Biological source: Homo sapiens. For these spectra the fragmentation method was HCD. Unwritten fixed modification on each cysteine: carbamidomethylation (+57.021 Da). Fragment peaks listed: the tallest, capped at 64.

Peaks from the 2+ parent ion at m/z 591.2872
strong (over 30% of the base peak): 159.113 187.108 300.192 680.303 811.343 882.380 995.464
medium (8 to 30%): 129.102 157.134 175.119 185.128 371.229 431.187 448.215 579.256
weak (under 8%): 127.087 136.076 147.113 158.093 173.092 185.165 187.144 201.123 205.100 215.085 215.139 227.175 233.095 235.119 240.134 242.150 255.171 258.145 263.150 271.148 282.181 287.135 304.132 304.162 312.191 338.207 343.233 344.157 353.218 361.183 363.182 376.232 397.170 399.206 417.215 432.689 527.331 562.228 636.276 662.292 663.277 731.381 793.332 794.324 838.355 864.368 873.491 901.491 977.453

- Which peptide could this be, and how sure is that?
    SVLAMTMSGER	firm, 99%

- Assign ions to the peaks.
  175.119 [y1], 304.162 [y2], 361.183 [y3], 448.215 [y4], 579.256 [y5], 680.303 [y6], 811.343 [y7], 882.380 [y8], 995.464 [y9], 187.108 [b2], 300.192 [b3], 371.229 [b4], 158.093 [y1-17], 287.135 [y2-17], 344.157 [y3-17], 431.187 [y4-17], 562.228 [y5-17], 662.292 [y6-18], 663.277 [y6-17], 793.332 [y7-18], 794.324 [y7-17], 397.170 [y7-18(2+)], 864.368 [y8-18], 432.689 [y8-18(2+)], 977.453 [y9-18], 282.181 [b3-18], 353.218 [b4-18], 159.113 [a2], 343.233 [a4], 157.134 [int LA-28], 185.128 [int LA], 205.100 [int MT-28], 215.085 [int MT-18], 233.095 [int MT], 304.132 [int AMT], 417.215 [int LAMT]

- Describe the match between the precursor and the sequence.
  From the calculated m/z, 591.2863, an error of +1.5 ppm follows.